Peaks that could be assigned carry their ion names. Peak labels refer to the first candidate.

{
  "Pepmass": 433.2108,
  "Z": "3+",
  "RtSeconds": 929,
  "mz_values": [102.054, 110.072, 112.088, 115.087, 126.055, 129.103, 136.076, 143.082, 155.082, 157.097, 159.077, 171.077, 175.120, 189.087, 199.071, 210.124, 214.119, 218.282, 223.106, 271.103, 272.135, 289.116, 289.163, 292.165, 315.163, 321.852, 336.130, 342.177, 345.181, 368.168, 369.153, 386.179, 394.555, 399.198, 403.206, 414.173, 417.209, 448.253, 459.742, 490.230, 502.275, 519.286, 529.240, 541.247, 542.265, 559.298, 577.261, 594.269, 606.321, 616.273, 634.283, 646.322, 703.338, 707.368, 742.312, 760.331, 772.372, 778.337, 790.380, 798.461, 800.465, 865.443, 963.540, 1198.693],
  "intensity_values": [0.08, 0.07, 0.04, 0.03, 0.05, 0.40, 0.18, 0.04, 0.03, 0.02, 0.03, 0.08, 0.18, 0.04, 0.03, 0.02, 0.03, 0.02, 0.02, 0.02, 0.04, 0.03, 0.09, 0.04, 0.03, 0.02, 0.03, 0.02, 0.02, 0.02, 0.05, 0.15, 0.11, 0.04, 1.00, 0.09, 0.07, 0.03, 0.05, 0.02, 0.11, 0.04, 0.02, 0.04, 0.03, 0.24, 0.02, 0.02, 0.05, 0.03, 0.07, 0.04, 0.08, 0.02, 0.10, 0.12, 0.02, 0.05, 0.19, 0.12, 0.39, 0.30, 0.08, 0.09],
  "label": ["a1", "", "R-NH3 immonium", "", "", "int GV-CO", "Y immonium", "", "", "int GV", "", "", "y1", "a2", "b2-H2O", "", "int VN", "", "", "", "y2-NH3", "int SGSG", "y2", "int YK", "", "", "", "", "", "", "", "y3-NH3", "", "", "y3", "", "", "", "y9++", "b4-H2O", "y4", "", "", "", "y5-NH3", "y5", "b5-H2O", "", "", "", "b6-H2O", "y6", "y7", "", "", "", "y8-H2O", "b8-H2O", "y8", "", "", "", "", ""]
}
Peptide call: ESYKSGSGVNNR
Probability: 99%
Theoretical neutral mass: 1296.6058 Da; Explained intensity: 58%; Bonds covered: 9 of 11; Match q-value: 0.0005; Protein match: Golgi SNAP receptor complex member 1 (GOSR1, O95249); Neutral mass: 1296.611 Da

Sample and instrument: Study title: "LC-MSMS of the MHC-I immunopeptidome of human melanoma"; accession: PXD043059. This sample is of Homo sapiens origin. Sample details: extract: MHC class I immunoprecipitated peptides. Enzyme field: none; sample not digested. MS used: orbitrap.